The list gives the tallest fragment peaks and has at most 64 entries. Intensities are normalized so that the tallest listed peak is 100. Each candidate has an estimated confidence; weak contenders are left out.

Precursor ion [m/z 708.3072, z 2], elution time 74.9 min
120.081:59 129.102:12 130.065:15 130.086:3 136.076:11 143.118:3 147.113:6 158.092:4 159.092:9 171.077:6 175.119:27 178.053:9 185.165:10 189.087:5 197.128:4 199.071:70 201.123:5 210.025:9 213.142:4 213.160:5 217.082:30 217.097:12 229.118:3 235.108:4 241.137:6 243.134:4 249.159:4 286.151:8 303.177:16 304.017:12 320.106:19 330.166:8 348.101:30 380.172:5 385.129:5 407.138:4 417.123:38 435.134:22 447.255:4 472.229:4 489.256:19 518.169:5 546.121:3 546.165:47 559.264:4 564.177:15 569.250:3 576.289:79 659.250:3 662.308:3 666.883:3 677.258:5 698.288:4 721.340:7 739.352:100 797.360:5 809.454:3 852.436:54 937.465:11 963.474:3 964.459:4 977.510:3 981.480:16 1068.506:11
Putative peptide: C(+39.99)GFSELYSWQR 0.70
Interpreted peaks: [(739.352, "y5+"), (576.289, "y4+"), (199.071, "internal SE-H2O"), (120.081, "Imm-F"), (852.436, "y6+"), (546.165, "b5-H2O+"), (417.123, "b4-H2O+"), (217.082, "internal SE"), (348.101, "b3+"), (175.119, "y1+"), (435.134, "b4+"), (489.256, "y3+"), (320.106, "a3+"), (303.177, "y2+"), (981.480, "y7+"), (564.177, "b5+"), (217.097, "internal FS-H2O"), (1068.506, "y8+"), (136.076, "Imm-Y"), (159.092, "Imm-W"), (286.151, "y2-NH3+"), (330.166, "internal SEL"), (721.340, "y5-H2O+"), (189.087, "internal SE-CO"), (677.258, "b6+"), (472.229, "y3-NH3+"), (235.108, "internal FS"), (559.264, "y4-NH3+"), (243.134, "internal EL"), (158.092, "y1-NH3+"), (407.138, "a4+"), (964.459, "y7-NH3+"), (659.250, "b6-H2O+"), (963.474, "y7-H2O+")]

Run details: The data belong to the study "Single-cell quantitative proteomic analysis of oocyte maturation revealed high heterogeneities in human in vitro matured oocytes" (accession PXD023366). Species: Homo sapiens. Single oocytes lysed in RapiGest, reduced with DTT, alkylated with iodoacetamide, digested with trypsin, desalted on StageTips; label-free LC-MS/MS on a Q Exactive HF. The sample: material: oocyte (single cell); time: metaphase II; treatment: in vitro maturation. Digestion enzyme: trypsin. These are HCD spectra acquired on Q Exactive HF.